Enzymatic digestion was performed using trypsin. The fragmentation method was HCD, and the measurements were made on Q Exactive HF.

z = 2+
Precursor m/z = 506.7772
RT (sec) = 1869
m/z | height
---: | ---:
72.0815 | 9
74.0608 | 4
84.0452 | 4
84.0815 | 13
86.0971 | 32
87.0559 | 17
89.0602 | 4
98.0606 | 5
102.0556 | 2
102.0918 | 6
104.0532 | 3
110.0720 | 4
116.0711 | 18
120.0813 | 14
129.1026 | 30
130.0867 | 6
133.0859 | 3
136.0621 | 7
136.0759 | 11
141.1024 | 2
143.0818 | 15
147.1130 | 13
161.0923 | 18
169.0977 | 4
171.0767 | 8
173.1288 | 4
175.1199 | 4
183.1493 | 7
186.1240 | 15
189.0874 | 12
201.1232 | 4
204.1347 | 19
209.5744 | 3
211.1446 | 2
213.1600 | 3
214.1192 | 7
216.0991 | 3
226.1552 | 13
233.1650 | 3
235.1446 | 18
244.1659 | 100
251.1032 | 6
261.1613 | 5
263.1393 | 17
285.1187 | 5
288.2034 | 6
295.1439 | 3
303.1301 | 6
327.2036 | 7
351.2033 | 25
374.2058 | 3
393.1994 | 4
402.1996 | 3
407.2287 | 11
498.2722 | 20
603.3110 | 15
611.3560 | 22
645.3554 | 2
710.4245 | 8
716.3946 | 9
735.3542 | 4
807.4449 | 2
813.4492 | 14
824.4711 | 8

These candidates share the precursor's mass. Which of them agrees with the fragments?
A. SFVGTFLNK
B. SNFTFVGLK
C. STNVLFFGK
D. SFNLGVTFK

C, peptide STNVLFFGK. Compare the matched b and y ions: 2 for A, 1 for B, 10 for C and 1 for D.

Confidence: 0.99
Peak assignments: {"immonium V": 72.08, "immonium T": 74.06, "immonium K-17": 84.08, "immonium L/I": 86.10, "immonium N": 87.06, "immonium F": 120.08, "y1-18": 129.10, "y1-17": 130.09, "y1": 147.11, "a2": 161.09, "b2-18": 171.08, "y2-18": 186.12, "b2": 189.09, "y2": 204.13, "b3-18": 285.12, "b3": 303.13, "int. NVL": 327.20, "y3": 351.20, "a4": 374.21, "b4": 402.20, "y4": 498.27, "y5": 611.36, "y6": 710.42, "y7-17": 807.44, "y7": 824.47}